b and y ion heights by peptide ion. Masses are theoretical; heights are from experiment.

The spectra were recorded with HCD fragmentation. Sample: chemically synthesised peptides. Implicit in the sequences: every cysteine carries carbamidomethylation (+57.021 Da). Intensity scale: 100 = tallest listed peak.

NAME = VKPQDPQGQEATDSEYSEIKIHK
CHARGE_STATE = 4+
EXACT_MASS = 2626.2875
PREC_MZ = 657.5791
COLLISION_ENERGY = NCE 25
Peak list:
m=147.113 h=9 "y1"
m=228.171 h=55 "b2"
m=453.282 h=5 "b4"
m=489.754 h=15 "b9(2+)"
m=554.275 h=20 "b10(2+)"
m=568.309 h=34 "b5"
m=589.794 h=8 "b11(2+)"
m=617.327 h=19 "y10(2+)"
m=640.318 h=8 "b12(2+)"
m=674.841 h=24 "y11(2+)"
m=687.336 h=33 "y18(3+)"
m=725.365 h=45 "y12(2+)"
m=725.678 h=7 "y19(3+)"
m=760.883 h=83 "y13(2+)"
m=793.420 h=21 "b7"
m=800.715 h=100 "y21(3+)"
m=825.404 h=88 "y14(2+)"
m=850.442 h=10 "b8"
m=854.509 h=8 "y7"
m=917.945 h=53 "y16(2+)"
m=1030.500 h=7 "y18(2+)"
m=1088.014 h=6 "y19(2+)"

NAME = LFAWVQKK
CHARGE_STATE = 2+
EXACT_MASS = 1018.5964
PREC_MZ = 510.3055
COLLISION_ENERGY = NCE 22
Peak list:
m=147.113 h=7 "y1"
m=261.160 h=52 "b2"
m=275.208 h=5 "y2"
m=332.197 h=17 "b3"
m=344.711 h=1 "y5(2+)"
m=380.229 h=29 "y6(2+)"
m=403.266 h=6 "y3"
m=453.763 h=36 "y7(2+)"
m=502.335 h=18 "y4"
m=518.276 h=6 "b4"
m=688.414 h=29 "y5"
m=745.403 h=4 "b6"
m=759.451 h=100 "y6"
m=873.498 h=3 "b7"
m=906.520 h=10 "y7"

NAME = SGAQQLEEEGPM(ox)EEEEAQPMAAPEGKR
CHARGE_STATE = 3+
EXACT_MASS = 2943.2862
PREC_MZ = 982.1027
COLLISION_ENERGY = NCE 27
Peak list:
m=145.061 h=7 "b2"
m=175.119 h=9 "y1"
m=216.098 h=21 "b3"
m=344.156 h=30 "b4"
m=360.235 h=7 "y3"
m=364.706 h=2 "y7(2+)"
m=472.215 h=29 "b5"
m=478.753 h=55 "y9(2+)"
m=542.782 h=3 "y10(2+)"
m=578.301 h=7 "y11(2+)"
m=585.299 h=27 "b6"
m=586.331 h=49 "y5"
m=642.822 h=3 "y12(2+)"
m=657.368 h=32 "y6"
m=707.343 h=2 "y13(2+)"
m=714.342 h=18 "b7"
m=728.405 h=15 "y7"
m=771.865 h=3 "y14(2+)"
m=836.386 h=3 "y15(2+)"
m=843.384 h=12 "b8"
m=859.445 h=5 "y8"
m=956.498 h=100 "y9"
m=958.430 h=23 "y17(2+)"
m=972.427 h=20 "b9"
m=986.941 h=72 "y18(2+)"
m=1029.448 h=7 "b10"
m=1051.462 h=29 "y19(2+)"
m=1084.557 h=16 "y10"
m=1115.983 h=35 "y20(2+)"
m=1155.594 h=7 "y11"
m=1180.505 h=71 "y21(2+)"
m=1237.047 h=58 "y22(2+)"
m=1273.536 h=2 "b12"
m=1284.636 h=6 "y12"
m=1301.076 h=28 "y23(2+)"
m=1402.579 h=2 "b13"
m=1413.679 h=4 "y13"
m=1531.622 h=2 "b14"

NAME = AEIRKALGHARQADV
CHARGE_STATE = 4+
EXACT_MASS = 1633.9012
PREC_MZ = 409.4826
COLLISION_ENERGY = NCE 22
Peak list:
m=118.086 h=6 "y1"
m=201.087 h=3 "b2"
m=233.113 h=2 "y2"
m=299.687 h=1 "b5(2+)"
m=326.194 h=3 "b9(3+)"
m=335.206 h=1 "b6(2+)"
m=398.707 h=1 "y7(2+)"
m=401.907 h=1 "b11(3+)"
m=427.217 h=1 "y8(2+)"
m=441.253 h=1 "y12(3+)"
m=444.593 h=2 "b12(3+)"
m=468.272 h=8 "b13(3+)"
m=478.948 h=31 "y13(3+)"
m=483.759 h=1 "y9(2+)"
m=488.788 h=3 "b9(2+)"
m=506.615 h=100 "b14(3+)"
m=519.278 h=11 "y10(2+)"
m=521.962 h=18 "y14(3+)"
m=583.325 h=1 "y11(2+)"
m=588.310 h=1 "y5"
m=598.367 h=1 "b5"
m=659.347 h=3 "y6"
m=661.376 h=11 "y12(2+)"
m=839.510 h=1 "b8"

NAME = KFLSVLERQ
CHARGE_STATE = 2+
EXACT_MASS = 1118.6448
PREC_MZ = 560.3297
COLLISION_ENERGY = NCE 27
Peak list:
m=147.076 h=12 "y1"
m=276.171 h=37 "b2"
m=303.178 h=12 "y2"
m=389.255 h=29 "b3"
m=422.748 h=1 "y7(2+)"
m=432.220 h=17 "y3"
m=476.287 h=7 "b4"
m=487.295 h=24 "b8(2+)"
m=545.304 h=44 "y4"
m=575.355 h=14 "b5"
m=644.373 h=24 "y5"
m=688.439 h=5 "b6"
m=731.405 h=80 "y6"
m=817.482 h=3 "b7"
m=844.489 h=100 "y7"
m=973.583 h=6 "b8"
m=991.557 h=87 "y8"

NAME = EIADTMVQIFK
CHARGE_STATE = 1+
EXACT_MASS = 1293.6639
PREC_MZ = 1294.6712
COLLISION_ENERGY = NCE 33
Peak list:
m=294.181 h=56 "y2"
m=407.265 h=25 "y3"
m=429.198 h=26 "b4"
m=530.246 h=68 "b5"
m=535.324 h=94 "y4"
m=634.392 h=76 "y5"
m=661.286 h=100 "b6"
m=760.355 h=64 "b7"
m=765.433 h=23 "y6"
m=866.480 h=45 "y7"
m=888.413 h=65 "b8"
m=1001.497 h=33 "b9"
m=1052.544 h=21 "y9"

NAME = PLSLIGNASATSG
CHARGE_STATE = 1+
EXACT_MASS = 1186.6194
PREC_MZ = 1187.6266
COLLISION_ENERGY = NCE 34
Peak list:
m=163.071 h=2 "y2"
m=211.144 h=40 "b2"
m=264.119 h=3 "y3"
m=298.176 h=100 "b3"
m=411.260 h=79 "b4"
m=422.188 h=2 "y5"
m=524.344 h=21 "b5"
m=581.366 h=8 "b6"
m=695.409 h=8 "b7"
m=766.446 h=11 "b8"
m=777.374 h=2 "y9"
m=853.478 h=3 "b9"
m=924.515 h=2 "b10"

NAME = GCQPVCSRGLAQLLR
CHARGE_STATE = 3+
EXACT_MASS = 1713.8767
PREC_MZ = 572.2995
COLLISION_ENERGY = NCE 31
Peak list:
m=175.119 h=3 "y1"
m=218.059 h=10 "b2"
m=288.203 h=1 "y2"
m=346.118 h=2 "b3"
m=401.287 h=1 "y3"
m=463.798 h=1 "y8(2+)"
m=507.314 h=3 "y9(2+)"
m=529.346 h=1 "y4"
m=587.330 h=7 "y10(2+)"
m=600.383 h=1 "y5"
m=636.864 h=4 "y11(2+)"
m=685.390 h=100 "y12(2+)"
m=749.420 h=33 "y13(2+)"
m=770.488 h=1 "y7"

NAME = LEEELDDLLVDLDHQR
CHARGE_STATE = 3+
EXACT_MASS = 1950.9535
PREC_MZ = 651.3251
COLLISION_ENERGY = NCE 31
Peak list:
m=175.119 h=8 "y1"
m=243.134 h=69 "b2"
m=303.178 h=10 "y2"
m=334.677 h=4 "y5(2+)"
m=372.177 h=14 "b3"
m=392.191 h=7 "y6(2+)"
m=440.236 h=38 "y3"
m=441.725 h=11 "y7(2+)"
m=498.267 h=14 "y8(2+)"
m=501.219 h=8 "b4"
m=554.809 h=14 "y9(2+)"
m=555.263 h=22 "y4"
m=612.323 h=16 "y10(2+)"
m=614.303 h=2 "b5"
m=668.347 h=40 "y5"
m=669.836 h=31 "y11(2+)"
m=726.378 h=30 "y12(2+)"
m=783.374 h=94 "y6"
m=790.899 h=18 "y13(2+)"
m=844.357 h=8 "b7"
m=855.421 h=38 "y14(2+)"
m=882.443 h=100 "y7"
m=919.942 h=14 "y15(2+)"
m=957.441 h=5 "b8"
m=995.527 h=65 "y8"
m=1108.611 h=15 "y9"
m=1223.638 h=12 "y10"
m=1338.665 h=14 "y11"
m=1451.749 h=3 "y12"